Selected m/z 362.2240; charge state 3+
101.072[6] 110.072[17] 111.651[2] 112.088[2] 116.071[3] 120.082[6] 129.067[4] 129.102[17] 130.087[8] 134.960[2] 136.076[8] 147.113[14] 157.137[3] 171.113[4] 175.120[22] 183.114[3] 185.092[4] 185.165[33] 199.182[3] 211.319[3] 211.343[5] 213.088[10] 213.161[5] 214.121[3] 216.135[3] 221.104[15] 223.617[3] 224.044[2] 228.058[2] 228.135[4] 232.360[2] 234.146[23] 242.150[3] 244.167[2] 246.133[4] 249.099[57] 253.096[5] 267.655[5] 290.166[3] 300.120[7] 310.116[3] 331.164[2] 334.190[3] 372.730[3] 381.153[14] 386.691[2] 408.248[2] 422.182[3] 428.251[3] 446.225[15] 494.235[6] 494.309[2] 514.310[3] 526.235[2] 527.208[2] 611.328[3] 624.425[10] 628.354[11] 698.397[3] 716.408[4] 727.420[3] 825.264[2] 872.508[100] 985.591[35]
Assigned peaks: 112.088 immonium R-NH3, 175.120 y1, 185.165 a2, 213.161 b2, 228.135 GAV internal, 242.150 LGA internal, 372.730 y6^2+, 408.248 y7^2+, 428.251 y8-NH3^2+, 514.310 y4-NH3, 628.354 y5-NH3, 727.420 y6-NH3, 872.508 y8, 985.591 y9
Peptide: VLGAVNTVRR
Match probability: 0.85
Other candidates: VIGAVNTVRR (prob. 0.10)
These differ only by I and L, which have the same mass.
PTMs: none; Theoretical neutral mass: 1083.6513 Da; Precursor error: -1.0 ppm; Share of listed intensity explained: 41%; Backbone bonds with an ion: 5 of 9; Residues the ladder does not order: V5-R9

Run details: The sample is from Bacillus subtilis subsp. subtilis str. 168. Conditions of this sample: strain: 168. Cleaved with trypsin. Data acquired on Q Exactive.